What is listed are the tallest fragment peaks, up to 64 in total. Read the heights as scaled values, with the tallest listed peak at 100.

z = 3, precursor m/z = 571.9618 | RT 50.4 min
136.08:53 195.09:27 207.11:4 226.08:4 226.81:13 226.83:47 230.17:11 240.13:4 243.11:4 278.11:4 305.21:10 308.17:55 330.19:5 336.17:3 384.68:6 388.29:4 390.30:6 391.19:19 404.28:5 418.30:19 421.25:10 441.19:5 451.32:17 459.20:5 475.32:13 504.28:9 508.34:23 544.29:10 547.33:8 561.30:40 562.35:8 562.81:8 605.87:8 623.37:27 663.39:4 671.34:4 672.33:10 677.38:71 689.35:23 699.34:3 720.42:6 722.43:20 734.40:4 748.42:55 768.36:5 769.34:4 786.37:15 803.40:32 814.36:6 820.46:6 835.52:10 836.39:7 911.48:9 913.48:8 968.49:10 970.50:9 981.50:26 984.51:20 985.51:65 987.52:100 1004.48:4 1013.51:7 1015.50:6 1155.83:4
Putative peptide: [TMTpro]-IGSDAYNQGLSER [confident, 99%]
Monoisotopic mass: 1712.8654 Da; Mass error: -1.1 ppm; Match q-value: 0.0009; Precursor neutral mass: 1712.864 Da
Ion assignments: 136.08 Imm-Y | 305.21 tag ion | 336.17 y6-H2O++ | 390.30 a1 | 391.19 y3 | 418.30 b1 | 475.32 b2 | 504.28 y4 | 561.30 y5 | 562.35 b3 | 671.34 y6-H2O | 672.33 y6-NH3 | 677.38 b4 | 689.35 y6 | 720.42 a5 | 748.42 b5 | 786.37 y7-NH3 | 803.40 y7 | 911.48 b6

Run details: The protease used was trypsin. Instrument of acquisition: Orbitrap Fusion Lumos.